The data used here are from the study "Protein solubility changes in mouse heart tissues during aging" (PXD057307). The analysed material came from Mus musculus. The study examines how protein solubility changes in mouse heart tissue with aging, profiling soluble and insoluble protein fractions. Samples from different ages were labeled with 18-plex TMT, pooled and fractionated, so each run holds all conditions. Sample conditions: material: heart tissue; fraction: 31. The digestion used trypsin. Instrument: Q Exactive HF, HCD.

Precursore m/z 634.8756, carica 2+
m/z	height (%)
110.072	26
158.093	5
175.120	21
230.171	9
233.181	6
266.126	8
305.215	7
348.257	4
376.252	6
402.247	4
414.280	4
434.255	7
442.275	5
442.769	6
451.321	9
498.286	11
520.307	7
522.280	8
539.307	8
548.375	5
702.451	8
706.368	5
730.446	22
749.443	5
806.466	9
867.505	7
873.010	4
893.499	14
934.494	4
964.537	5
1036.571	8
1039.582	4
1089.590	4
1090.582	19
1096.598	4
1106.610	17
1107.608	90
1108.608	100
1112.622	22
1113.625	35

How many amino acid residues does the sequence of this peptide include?
It contains 9 residues.

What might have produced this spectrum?
1. [TMTpro]-ASGPLHQVR, almost certain, 99%

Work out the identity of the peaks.
imm. H: 110.072
y(1)-NH3: 158.093
y(1): 175.120
cleaved tag: 305.215
a(1): 348.257
b(1): 376.252
y(3): 402.247
b(6)++: 434.255
b(7)++: 498.286
b(3): 520.307
y(4)-NH3: 522.280
y(4): 539.307
a(5): 702.451
b(5): 730.446
y(6): 749.443
y(7): 806.466
b(6): 867.505
y(8): 893.499

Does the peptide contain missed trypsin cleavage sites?
Missed sites: 0.

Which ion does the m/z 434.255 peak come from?
What appears at m/z 434.255 is b(6)++, namely the first 6 residues (ASGPLH), charge 2+.

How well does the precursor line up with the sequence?
Calculated m/z 634.8734 implies an error of +3.5 ppm.

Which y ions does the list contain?
y1, y3, y4, y6, y7 and y8.